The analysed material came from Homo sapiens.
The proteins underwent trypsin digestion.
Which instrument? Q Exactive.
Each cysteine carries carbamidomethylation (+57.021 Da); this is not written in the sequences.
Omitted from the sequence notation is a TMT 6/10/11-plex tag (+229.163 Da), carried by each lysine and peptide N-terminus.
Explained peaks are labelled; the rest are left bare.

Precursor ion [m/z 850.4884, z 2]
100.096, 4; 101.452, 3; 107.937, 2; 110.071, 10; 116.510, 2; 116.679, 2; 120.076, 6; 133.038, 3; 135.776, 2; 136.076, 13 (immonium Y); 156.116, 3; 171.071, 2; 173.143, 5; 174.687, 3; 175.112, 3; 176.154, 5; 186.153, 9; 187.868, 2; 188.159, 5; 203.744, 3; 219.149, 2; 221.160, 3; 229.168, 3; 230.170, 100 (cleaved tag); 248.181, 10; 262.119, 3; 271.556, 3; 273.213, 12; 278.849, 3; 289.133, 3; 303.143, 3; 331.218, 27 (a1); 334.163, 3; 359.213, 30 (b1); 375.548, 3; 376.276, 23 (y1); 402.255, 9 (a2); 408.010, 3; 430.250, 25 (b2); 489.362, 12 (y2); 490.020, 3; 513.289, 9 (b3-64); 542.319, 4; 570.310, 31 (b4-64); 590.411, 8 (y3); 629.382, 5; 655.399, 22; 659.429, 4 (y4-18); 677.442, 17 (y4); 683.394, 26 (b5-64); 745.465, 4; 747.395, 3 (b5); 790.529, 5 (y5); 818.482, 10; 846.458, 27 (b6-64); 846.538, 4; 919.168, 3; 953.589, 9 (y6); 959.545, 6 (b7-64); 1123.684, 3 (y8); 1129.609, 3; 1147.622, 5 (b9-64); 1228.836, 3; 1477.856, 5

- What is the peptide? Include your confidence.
  * EAM(ox)GIYISTLK | near certain

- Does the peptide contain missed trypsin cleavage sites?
  Zero missed sites.

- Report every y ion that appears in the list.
  y1, y2, y3, y4, y5, y6 and y8.

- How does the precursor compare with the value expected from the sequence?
  The theoretical m/z is 850.4889, which gives an error of -0.6 ppm.